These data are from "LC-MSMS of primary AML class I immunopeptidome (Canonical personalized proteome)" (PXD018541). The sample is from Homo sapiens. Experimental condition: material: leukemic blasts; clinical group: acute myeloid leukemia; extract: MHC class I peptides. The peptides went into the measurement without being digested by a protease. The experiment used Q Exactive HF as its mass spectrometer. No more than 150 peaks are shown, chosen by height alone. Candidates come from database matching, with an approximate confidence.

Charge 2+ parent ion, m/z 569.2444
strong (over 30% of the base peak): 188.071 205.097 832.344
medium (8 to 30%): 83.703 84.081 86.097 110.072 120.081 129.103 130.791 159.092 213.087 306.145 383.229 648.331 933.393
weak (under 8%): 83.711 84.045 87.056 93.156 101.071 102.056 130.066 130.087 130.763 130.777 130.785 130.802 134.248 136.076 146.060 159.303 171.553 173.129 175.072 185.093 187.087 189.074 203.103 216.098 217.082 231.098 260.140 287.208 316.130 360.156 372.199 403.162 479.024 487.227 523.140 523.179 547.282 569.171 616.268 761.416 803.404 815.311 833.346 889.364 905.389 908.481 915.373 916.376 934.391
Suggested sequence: NTRDETDTW
ID confidence: almost certain
Modified residues: none
Molecular formula: C46H68N14O20
Error: +0.7 ppm
Intensity explained: 36%
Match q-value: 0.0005
Protein: M-phase phosphoprotein 8 (MPHOSPH8, Q99549)
Residues: 495-503
Observed mass: 1136.474 Da
Order not shown by the fragments: N1-T2, T6-D7
What each peak is: [(205.097, "y1+ +W"), (306.145, "y2+ +T"), (216.098, "b2+ +NT"), (372.199, "b3+ +R"), (487.227, "b4+ +D"), (616.268, "b5+ +E"), (832.344, "b7+ +TD"), (933.393, "b8+ +T"), (187.087, "y1-H2O+"), (403.162, "y3-H2O+"), (815.311, "b7-NH3+"), (915.373, "b8-H2O+"), (87.056, "a1+"), (84.045, "imm(E-H2O)"), (102.056, "imm(E)"), (159.092, "imm(W)"), (833.346, "b7+ iso1"), (916.376, "b8-H2O+ iso1"), (934.391, "b8+ iso1")]